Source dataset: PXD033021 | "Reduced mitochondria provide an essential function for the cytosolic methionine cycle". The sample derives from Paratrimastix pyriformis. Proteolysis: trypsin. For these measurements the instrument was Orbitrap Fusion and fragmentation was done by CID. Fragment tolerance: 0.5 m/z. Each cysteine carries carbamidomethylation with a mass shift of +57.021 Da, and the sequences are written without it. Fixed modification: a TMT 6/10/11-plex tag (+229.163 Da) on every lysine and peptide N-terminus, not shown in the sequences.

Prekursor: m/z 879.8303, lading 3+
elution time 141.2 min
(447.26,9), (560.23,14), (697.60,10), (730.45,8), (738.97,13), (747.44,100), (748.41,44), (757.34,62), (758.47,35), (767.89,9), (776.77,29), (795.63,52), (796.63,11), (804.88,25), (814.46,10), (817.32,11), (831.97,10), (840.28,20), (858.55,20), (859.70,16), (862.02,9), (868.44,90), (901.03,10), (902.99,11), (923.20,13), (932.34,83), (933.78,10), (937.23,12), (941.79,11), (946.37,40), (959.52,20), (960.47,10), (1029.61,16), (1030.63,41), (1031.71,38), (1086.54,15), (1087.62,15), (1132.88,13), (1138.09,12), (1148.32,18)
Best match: SPSFVPGQGPPLTIATTPALTSLR
Probability correct: 0.90
Not ruled out: n/a
Modified residues: only the fixed ones; Chemical formula: C117[13C]4H198N29[15N]O35; Precursor error: -1.9 ppm; Intensity explained: 57%; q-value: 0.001; From protein: DmX protein 2 (PAPYR_9463, A0ABQ8UBZ1); Location: 3503-3526; Taxon: Paratrimastix pyriformis; Order not fixed by the main ion series: S1-V5, P6-Q8, P10-L12, T13-I14, P18-R24
Explained peaks:
m/z 747.44: b5
m/z 757.34: y7
m/z 795.63: b14-H2O++
m/z 748.41: b5 iso1
m/z 1030.63: y10
m/z 946.37: y19++
m/z 758.47: y7 iso1
m/z 776.77: y15++
m/z 804.88: y16++ or b14++
m/z 840.28: b15++
m/z 959.52: y9
m/z 858.55: y8
m/z 1029.61: b8
m/z 1086.54: b9
m/z 738.97: b13-H2O++
m/z 937.23: y19-H2O++
m/z 960.47: y9 iso1
m/z 697.60: b12++